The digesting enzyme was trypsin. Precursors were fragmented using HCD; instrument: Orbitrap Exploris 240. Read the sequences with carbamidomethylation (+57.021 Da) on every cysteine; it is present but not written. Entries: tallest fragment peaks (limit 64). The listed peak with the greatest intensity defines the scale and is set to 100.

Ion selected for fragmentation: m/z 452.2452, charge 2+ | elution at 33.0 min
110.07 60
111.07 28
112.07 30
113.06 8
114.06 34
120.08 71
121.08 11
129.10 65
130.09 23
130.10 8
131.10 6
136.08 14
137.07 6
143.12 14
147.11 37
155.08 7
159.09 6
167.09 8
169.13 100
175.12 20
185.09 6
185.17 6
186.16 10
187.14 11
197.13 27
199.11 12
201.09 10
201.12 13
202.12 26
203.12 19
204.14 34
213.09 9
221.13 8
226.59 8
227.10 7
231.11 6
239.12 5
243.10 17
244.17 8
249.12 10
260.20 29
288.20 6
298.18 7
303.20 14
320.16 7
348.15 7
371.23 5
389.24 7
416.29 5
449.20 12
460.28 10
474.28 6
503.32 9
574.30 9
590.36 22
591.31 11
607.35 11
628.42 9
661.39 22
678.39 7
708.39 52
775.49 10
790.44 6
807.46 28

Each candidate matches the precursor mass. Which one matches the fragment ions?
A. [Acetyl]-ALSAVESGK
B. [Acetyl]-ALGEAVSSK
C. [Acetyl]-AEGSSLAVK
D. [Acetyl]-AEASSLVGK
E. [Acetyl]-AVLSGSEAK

Answer: D
Matching b and y ions: 4 for A, 3 for B, 5 for C, 10 for D and 3 for E.

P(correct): 0.99
Ions assigned: 114.06: b1, 129.10: y1-H2O, 130.09: y1-NH3, 147.11: y1, 204.14: y2, 243.10: b2, 303.20: y3, 416.29: y4, 503.32: y5, 590.36: y6, 661.39: y7, 790.44: y8